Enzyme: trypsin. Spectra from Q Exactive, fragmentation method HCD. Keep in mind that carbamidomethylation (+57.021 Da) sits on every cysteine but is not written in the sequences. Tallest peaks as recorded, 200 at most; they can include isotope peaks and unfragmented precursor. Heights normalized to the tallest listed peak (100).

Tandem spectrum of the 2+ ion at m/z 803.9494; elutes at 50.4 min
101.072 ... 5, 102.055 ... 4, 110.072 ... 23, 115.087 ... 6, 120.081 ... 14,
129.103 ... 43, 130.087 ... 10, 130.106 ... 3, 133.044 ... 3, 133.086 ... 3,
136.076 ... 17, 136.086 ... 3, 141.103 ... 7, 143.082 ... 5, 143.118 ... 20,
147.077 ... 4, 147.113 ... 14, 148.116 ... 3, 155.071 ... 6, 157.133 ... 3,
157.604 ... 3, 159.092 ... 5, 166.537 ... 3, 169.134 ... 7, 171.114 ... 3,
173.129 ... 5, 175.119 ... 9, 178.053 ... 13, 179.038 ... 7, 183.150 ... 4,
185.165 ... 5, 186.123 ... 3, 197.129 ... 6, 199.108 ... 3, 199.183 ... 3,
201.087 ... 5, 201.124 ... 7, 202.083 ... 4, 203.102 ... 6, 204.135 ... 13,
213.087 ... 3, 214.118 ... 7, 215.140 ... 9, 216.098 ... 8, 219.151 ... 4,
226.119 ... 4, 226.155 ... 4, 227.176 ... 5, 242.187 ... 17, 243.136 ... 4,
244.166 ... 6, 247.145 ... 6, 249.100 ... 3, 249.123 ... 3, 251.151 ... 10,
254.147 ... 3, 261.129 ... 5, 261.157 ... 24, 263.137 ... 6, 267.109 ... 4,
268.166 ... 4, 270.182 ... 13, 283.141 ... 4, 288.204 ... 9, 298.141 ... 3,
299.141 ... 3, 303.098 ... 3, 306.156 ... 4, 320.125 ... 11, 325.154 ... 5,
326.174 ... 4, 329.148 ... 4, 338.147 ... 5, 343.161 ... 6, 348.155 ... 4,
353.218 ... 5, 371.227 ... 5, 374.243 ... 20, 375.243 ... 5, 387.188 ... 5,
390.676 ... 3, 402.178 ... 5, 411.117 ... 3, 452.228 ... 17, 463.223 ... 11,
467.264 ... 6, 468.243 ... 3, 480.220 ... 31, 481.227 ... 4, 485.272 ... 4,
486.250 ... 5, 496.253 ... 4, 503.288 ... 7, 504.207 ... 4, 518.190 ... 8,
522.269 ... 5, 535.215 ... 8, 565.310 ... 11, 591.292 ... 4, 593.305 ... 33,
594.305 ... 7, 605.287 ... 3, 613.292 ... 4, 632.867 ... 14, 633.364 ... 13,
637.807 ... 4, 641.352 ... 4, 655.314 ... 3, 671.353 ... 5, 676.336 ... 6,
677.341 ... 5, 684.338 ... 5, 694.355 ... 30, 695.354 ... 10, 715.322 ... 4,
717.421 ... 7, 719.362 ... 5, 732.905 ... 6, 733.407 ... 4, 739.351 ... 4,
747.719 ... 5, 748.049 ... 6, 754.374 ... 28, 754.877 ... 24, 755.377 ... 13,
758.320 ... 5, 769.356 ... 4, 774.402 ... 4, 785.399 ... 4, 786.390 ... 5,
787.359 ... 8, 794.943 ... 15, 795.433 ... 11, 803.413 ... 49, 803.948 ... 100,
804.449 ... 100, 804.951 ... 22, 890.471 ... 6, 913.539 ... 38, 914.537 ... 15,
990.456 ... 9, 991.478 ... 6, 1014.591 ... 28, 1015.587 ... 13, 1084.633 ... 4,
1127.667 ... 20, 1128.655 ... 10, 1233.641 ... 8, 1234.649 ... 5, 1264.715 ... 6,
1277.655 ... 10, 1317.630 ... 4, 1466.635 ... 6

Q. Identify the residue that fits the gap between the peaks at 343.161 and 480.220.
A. Delta = 137.059; match: histidine (H) (residue mass 137.059).

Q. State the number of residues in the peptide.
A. Residues: 16.

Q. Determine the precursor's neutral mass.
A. 1605.884 Da, from (m/z − 1.00728) × 2.

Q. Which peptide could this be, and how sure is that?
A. AAAEHLTPVTLELGGK (prob. 99%)

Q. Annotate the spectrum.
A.
803.948 p++
804.449 p++ isotope
129.103 y1-H2O
913.539 y9
593.305 b6
480.220 b5
694.355 b7
1014.591 y10
261.157 y3
110.072 imm H
804.951 p++ 2nd isotope
143.118 internal LG-CO
1127.667 y11
374.243 y4
452.228 a5
914.537 y9 isotope
794.943 p-H2O++
147.113 y1
632.867 y12++
1015.587 y10 isotope
633.364 y12++ isotope
204.135 y2
795.433 p-NH3++
565.310 a6
695.354 b7 isotope
251.151 internal HL
130.087 y1-NH3
215.140 internal LT
1233.641 b12
169.134 internal PV-CO
503.288 y5
717.421 y7
594.305 b6 isotope
214.118 b3
201.124 internal VT
343.161 b4
732.905 y14++
115.087 a2
197.129 internal PV
890.471 b9
676.336 b7-H2O
1264.715 y12
201.087 internal AE
325.154 b4-H2O
1234.649 b12 isotope
143.082 b2
677.341 b7-H2O isotope
173.129 internal VT-CO
486.250 y5-NH3
338.147 internal AEH
375.243 y4 isotope
481.227 b5 isotope
733.407 y14++ isotope
102.055 imm E
243.136 internal LE
485.272 y5-H2O
267.109 internal EH
249.100 internal EH-H2O
171.114 internal LG
199.108 internal TP
186.123 a3
130.106 y1-H2O isotope
148.116 y1 isotope

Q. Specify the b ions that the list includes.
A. b2, b3, b4, b5, b6, b7, b9 and b12.